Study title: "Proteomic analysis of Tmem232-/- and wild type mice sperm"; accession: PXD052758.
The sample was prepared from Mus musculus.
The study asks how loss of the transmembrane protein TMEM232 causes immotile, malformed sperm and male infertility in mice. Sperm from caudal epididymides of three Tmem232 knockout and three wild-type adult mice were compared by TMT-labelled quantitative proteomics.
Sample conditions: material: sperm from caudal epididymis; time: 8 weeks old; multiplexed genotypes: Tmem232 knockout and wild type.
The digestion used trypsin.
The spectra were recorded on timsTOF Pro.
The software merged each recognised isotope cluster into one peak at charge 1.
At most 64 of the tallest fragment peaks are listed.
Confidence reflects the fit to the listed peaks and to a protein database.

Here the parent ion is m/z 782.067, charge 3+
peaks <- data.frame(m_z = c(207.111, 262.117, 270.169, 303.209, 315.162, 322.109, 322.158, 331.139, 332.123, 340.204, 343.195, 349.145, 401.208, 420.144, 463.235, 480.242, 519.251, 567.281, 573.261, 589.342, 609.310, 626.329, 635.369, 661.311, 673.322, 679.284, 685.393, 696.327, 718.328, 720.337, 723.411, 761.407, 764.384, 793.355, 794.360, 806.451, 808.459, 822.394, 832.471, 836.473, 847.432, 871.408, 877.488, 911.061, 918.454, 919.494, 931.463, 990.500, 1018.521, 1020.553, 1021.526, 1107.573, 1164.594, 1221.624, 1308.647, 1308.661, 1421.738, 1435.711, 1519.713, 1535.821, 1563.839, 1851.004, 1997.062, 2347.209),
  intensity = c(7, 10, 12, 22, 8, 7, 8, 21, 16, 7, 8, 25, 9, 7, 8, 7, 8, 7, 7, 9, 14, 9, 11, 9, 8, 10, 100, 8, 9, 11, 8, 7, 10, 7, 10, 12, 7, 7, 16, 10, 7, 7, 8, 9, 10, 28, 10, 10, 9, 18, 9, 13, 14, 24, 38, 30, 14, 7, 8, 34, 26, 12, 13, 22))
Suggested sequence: NSFFSNIILSGGSTSFPGLDKR
Certainty: high, 99%
Bonds covered: 11 of 21
Source protein: Actin-related protein T3 (Actrt3, Q8BXF8)
Organism: Mus musculus
Measured neutral mass: 2343.179 Da
Ions assigned: y2 = 303.209; y6 = 685.393; y6++ = 343.195; y7 = 832.471; y8 = 919.494; y9 = 1020.553; y10 = 1107.573; y11 = 1164.594; y12 = 1221.624; y13 = 1308.661; y14 = 1421.738; b3 = 349.145; y3-NH3 = 401.208; b3-H2O = 331.139; b3-NH3 = 332.123; b6-H2O = 679.284; b7-NH3 = 793.355; b9-H2O = 1018.521; int(SNI) = 315.162